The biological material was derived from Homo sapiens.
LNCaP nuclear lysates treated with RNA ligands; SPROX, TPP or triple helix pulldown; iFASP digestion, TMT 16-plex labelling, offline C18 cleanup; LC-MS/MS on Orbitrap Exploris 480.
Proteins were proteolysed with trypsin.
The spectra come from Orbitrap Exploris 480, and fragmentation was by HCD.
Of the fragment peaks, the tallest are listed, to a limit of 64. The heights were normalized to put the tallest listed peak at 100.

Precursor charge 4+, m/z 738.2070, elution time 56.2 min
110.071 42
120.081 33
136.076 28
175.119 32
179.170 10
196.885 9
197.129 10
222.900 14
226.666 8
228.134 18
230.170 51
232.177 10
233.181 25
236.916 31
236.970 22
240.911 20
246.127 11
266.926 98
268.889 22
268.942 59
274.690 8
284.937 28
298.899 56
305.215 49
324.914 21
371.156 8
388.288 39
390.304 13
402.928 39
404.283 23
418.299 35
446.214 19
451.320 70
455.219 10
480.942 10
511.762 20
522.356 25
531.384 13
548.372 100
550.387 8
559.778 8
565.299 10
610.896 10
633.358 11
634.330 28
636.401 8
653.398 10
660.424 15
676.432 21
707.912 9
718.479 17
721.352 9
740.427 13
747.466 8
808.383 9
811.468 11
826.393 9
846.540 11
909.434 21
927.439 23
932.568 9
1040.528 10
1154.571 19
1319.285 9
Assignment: [+304.2071]-LLEAGK[+304.2071]PFIK[+304.2071]EASMAK[+304.2071]
Estimated probability: 99%
Next best: none found
Modified residues: a TMTpro tag on the N-terminus, a TMTpro tag on K6, a TMTpro tag on K10 and a TMTpro tag on K16
Chemical formula: C111[13C]28H233N23[15N]8O34S
Monoisotopic mass: 2948.7879 Da
Share of listed intensity explained: 20%
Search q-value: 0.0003
Protein match: Short/branched chain specific acyl-CoA dehydrogenase, mitochondrial (ACADSB, P45954)
Position in protein: 356-371
Observed mass: 2948.799 Da
Assignments: 451.32 y(1)+; 522.36 y(2)+; 653.40 y(3)+; 740.43 y(4)+; 811.47 y(5)+; 418.30 b(1)+; 531.38 b(2)+; 660.42 b(3)+; 610.90 b(6)++; 390.30 a(1)+; 120.08 F immonium; 305.22 tag ion